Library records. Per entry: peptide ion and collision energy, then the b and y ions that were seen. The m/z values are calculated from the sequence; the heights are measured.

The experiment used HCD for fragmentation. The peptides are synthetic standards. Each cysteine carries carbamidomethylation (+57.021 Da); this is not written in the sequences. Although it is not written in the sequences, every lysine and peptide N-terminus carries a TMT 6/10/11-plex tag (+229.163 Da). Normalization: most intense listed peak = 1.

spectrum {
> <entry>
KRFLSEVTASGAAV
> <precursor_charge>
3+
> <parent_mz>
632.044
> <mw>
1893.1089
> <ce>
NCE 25
        mz  Rel. Int.        ion
   118.086       0.11         y1
   189.123       0.28         y2
   260.160       0.01         y3
   317.182       0.01         y4
   404.214       0.02         y5
   610.382       0.02       b6^2
   659.916       0.04       b7^2
   710.440       0.06       b8^2
   745.958       0.14       b9^2
   789.474       0.10      b10^2
   817.985       0.53      b11^2
   853.504       1.00      b12^2
   889.022       0.39      b13^2
}

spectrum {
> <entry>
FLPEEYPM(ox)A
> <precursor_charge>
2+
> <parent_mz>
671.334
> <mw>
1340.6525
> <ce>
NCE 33
        mz  Rel. Int.        ion
   237.090       0.12         y2
   334.143       1.00         y3
   377.239       0.09         b1
   490.323       0.30         b2
   497.206       0.04         y4
   716.418       0.08         b4
   845.461       0.47         b5
  1008.524       0.34         b6
}

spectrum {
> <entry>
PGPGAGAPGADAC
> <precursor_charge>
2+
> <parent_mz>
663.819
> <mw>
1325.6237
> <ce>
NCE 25
        mz  Rel. Int.        ion
   179.048       0.35         y1
   250.086       0.15         y2
   365.113       0.05         y3
   384.244       0.01         b2
   436.150       0.01         y4
   590.224       0.66         y6
   609.356       0.05         b5
   661.261       0.02         y7
   666.377       0.07         b6
   718.282       0.01         y8
   737.414       1.00         b7
   891.489       0.02         b9
   962.526       0.09        b10
  1077.553       0.12        b11
  1148.590       0.12        b12
}

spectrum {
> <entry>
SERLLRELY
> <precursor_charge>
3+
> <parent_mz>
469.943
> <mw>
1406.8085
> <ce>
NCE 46
        mz  Rel. Int.        ion
   182.081       0.45         y1
   295.165       0.05         y2
   301.677       1.00       b3^2
   317.202       0.54         b1
   358.219       0.31       b4^2
   414.761       0.32       b5^2
   446.245       0.66         b2
   481.793       0.04       y7^2
   492.811       0.02       b6^2
   557.333       0.33       b7^2
   580.309       0.15         y4
   602.346       0.07         b3
   693.393       0.27         y5
   715.430       0.04         b4
   806.477       0.21         y6
   828.514       0.21         b5
}

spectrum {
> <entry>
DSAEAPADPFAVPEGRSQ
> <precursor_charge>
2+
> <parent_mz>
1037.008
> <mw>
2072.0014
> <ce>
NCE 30
        mz  Rel. Int.        ion
   345.197       0.15         b1
   432.229       0.04         b2
   447.231       0.11         y4
   503.266       0.07         b3
   632.309       0.26         b4
   673.326       0.24         y6
   703.346       0.30         b5
   772.395       0.04         y7
   843.432       0.04         y8
   871.436       0.04         b7
   920.457       0.02      b16^2
   963.973       0.02      b17^2
   986.463       0.87         b8
  1087.553       1.00        y10
  1301.621       0.04        b11
  1370.670       0.11        y13
  1400.690       0.07        b12
  1441.707       0.04        y14
  1728.819       0.02        y17
}

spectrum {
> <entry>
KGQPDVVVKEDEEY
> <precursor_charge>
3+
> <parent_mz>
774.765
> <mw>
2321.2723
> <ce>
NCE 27
        mz  Rel. Int.        ion
   182.081       0.05         y1
   294.218       0.03       b1^2
   322.728       0.03       b2^2
   386.758       0.52       b3^2
   435.284       0.02       b4^2
   492.798       1.00       b5^2
   542.332       0.37       b6^2
   591.866       0.42       b7^2
   641.400       0.21       b8^2
   772.508       0.12         b3
   775.893       0.24      y11^2
   820.029       0.08       b9^2
   884.550       0.02      b10^2
   942.064       0.03      b11^2
   984.588       0.02         b5
  1006.585       0.03      b12^2
  1041.494       0.10         y6
  1071.106       0.02      b13^2
  1140.562       0.10         y7
  1239.631       0.07         y8
  1338.699       0.12         y9
  1550.779       0.03        y11
}

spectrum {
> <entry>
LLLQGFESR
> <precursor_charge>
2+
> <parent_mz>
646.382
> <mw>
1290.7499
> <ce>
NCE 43
        mz  Rel. Int.        ion
   175.119       0.54         y1
   262.151       1.00         y2
   343.254       0.93         b1
   391.194       0.05         y3
   456.338       0.88         b2
   538.262       0.04         y4
   569.422       0.50         b3
   595.283       0.16         y5
   697.481       0.24         b4
   723.342       0.13         y6
   754.502       0.40         b5
   836.426       0.19         y7
   901.571       0.09         b6
   949.510       0.26         y8
  1030.613       0.06         b7
}

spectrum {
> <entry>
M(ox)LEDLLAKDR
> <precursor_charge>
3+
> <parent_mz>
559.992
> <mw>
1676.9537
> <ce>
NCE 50
        mz  Rel. Int.        ion
   175.119       1.00         y1
   290.146       0.08         y2
   324.206       0.02       y3^2
   359.724       0.04       y4^2
   377.206       0.07         b1
   416.266       0.05       y5^2
   472.808       0.20       y6^2
   490.290       0.05         b2
   530.322       0.04       y7^2
   594.843       0.02       y8^2
   619.332       0.02         b3
   647.404       0.03         y3
   651.385       0.02       y9^2
   718.441       0.11         y4
   734.359       0.04         b4
   831.525       0.07         y5
   944.609       0.03         y6
  1031.564       0.01         b7
  1059.636       0.03         y7
  1188.679       0.03         y8
}